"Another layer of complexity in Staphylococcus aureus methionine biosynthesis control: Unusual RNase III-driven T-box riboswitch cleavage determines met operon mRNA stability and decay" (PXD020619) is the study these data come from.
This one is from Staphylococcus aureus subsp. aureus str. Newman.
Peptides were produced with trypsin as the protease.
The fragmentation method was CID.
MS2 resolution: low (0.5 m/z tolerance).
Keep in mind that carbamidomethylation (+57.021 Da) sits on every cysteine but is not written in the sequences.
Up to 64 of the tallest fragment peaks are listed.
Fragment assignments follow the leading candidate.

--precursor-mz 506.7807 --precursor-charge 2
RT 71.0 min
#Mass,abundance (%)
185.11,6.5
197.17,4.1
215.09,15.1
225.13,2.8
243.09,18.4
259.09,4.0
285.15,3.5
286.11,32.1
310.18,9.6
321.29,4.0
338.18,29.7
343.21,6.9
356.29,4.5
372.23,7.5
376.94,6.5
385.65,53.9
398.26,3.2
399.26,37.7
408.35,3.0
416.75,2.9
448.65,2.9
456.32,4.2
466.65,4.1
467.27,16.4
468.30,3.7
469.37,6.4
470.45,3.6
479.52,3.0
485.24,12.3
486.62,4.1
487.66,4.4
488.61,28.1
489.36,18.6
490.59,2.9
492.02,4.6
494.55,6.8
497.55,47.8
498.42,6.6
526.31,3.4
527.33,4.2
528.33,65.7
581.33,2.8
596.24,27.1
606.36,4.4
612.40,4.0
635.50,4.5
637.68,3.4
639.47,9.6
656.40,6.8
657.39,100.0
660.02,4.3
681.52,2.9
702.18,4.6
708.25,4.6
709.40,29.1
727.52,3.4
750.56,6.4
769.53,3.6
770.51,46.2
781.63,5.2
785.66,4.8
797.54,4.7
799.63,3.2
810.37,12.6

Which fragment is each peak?
185.11 is y1 | 215.09 is a2 | 225.13 is b2-H2O | 243.09 is b2 | 286.11 is y2 | 338.18 is b3-H2O | 356.29 is b3 | 385.65 is y6²⁺ | 399.26 is y3 | 467.27 is b4-H2O | 468.30 is b4-H2O M+1 | 485.24 is b4 | 497.55 is p-H2O²⁺ | 528.33 is y4 | 596.24 is b5-H2O | 657.39 is y5 | 709.40 is b6-H2O | 727.52 is b6 | 770.51 is y6 | 810.37 is b7-H2O

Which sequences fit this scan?
EIIEEITR[+10.0083], 99%

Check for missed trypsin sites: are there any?
No.